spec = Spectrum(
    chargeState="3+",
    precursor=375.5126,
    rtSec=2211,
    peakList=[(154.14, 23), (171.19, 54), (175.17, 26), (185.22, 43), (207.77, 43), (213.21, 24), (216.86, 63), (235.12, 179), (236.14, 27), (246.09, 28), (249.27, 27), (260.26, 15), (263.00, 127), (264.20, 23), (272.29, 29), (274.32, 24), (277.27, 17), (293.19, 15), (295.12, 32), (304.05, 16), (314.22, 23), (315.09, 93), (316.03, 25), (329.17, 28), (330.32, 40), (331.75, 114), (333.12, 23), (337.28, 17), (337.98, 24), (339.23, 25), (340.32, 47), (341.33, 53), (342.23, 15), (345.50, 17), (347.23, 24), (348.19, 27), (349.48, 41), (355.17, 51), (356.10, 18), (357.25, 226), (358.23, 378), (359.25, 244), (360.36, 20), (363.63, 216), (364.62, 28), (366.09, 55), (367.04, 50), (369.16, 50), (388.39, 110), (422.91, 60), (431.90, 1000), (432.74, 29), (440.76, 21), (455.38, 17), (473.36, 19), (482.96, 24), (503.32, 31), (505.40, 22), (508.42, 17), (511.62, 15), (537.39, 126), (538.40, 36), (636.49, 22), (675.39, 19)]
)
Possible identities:
- DFSLDDEKR (confidence 0.98)
Mods: none; Precursor error: +1.2 ppm
Peak labels:
* 175.17 = y1
* 235.12 = a2
* 263.00 = b2
* 331.75 = y5^2+
* 388.39 = y6^2+
* 431.90 = y7^2+

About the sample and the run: The sample was taken from Clostridioides difficile 050-P50-2011. The digestion used trypsin. The fragmentation method was CID, and the measurements were made on LTQ Orbitrap Elite. Expect fragment mass errors of up to 0.5 m/z.